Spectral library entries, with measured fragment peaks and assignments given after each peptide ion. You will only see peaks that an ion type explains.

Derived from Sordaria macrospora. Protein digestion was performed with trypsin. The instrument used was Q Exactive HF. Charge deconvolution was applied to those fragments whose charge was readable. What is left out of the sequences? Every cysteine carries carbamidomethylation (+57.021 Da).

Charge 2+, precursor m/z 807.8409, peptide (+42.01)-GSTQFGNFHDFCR
120.081: 28 imm. F
158.093: 7 y1-NH3
159.077: 11 a2
161.092: 10 int(ST-CO)
171.076: 21 int(ST-H2O)
175.119: 51 y1
187.072: 9 b2
189.087: 10 int(ST)
212.103: 9 int(TQ-H2O)
230.114: 42 int(TQ)
270.108: 100 b3-H2O
288.119: 43 b3
319.141: 8 int(FGN)
335.150: 29 y2
398.169: 50 b4-H2O
416.179: 23 b4
482.217: 85 y3
563.248: 10 b5
597.245: 44 y4
734.305: 58 b7
881.372: 37 b8
1052.438: 92 y8
1199.502: 68 y9
Confidence: firm, 99%

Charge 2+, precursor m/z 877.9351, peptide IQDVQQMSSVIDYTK
129.103: 17 y1-H2O
130.087: 11 y1-NH3
136.076: 12 imm. Y
147.113: 20 y1
187.108: 16 int(SV)
215.104: 4 int(DV)
225.124: 30 b2-NH3
228.135: 8 int(VQ)
230.150: 3 y2-H2O
242.150: 75 b2
244.094: 43 int(QD)
248.161: 17 y2
257.125: 11 int(QQ)
329.182: 8 a3
340.151: 8 b3-NH3
343.161: 23 int(QDV)
357.178: 100 b3
411.223: 33 y3
428.250: 11 a4
456.246: 11 b4
471.219: 9 int(QDVQ)
526.254: 27 y4
639.338: 19 y5
825.438: 8 y7
912.467: 28 y8
1043.516: 15 y9
1171.559: 9 y10
1282.607: 12 y11-NH3
1299.624: 13 y11
1513.703: 15 y13
Confidence: firm, 99%